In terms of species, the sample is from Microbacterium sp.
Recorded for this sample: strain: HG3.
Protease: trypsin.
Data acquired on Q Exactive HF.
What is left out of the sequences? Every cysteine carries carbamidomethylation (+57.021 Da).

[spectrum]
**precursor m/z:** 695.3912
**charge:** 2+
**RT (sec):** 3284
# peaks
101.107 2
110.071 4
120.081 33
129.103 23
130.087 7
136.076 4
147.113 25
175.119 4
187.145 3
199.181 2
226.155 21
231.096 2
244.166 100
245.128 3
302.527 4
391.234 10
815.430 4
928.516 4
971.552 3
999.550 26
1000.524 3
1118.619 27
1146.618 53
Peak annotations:
  147.113 y1
  244.166 y2
  391.234 y3
  231.096 b2
  815.430 b7
  928.516 b8
  999.550 b9
  1146.618 b10
  129.103 y1-H2O
  130.087 y1-NH3
  226.155 y2-H2O
  971.552 a9
  1118.619 a10
  245.128 int FP
  101.107 imm. K
  120.081 imm. F
Candidate: TESIREVIAFPK - 0.99
Modifications: none
Formula: C63H104N16O19
Intensity explained: 94%
Bonds covered: 6 of 11
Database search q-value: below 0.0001
Protein: Aspartate--tRNA ligase (aspS, A0ACD4B8C9)
Neutral mass: 1388.768 Da
Residues whose order the peaks leave open: T1-E2, S3-V7